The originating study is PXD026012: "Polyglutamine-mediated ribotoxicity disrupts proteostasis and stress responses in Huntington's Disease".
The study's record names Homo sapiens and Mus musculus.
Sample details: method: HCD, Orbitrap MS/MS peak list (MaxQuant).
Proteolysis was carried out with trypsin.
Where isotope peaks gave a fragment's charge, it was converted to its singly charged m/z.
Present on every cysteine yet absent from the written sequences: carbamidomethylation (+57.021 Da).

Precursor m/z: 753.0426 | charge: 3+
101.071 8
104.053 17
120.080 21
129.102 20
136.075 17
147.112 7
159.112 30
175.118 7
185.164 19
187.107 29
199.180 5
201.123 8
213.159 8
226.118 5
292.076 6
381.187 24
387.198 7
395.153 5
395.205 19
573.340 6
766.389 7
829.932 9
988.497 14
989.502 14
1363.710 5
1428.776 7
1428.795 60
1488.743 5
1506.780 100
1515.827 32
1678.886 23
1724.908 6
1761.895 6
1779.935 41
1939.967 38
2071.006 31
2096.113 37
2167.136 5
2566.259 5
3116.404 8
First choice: SVMCTYSPPLNKLFCQLAK (prob. 90%)
Modified residues: only the fixed ones
Chemical formula: C100H161N25O28S3
Calculated monoisotopic mass: 2256.1105 Da
Matched intensity: 55%
Backbone bonds with an ion: 8 of 18
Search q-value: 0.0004
Observed mass: 2256.106 Da
Ions assigned:
101.071	immonium Q
104.053	immonium M
120.080	immonium F
129.102	y1-H2O
136.075	immonium Y
147.112	y1
159.112	a2
187.107	b2
201.123	y2-NH3
292.076	int MC
766.389	y6
1428.795	y12
1515.827	y13
1678.886	y14
1779.935	y15
1939.967	y16
2071.006	y17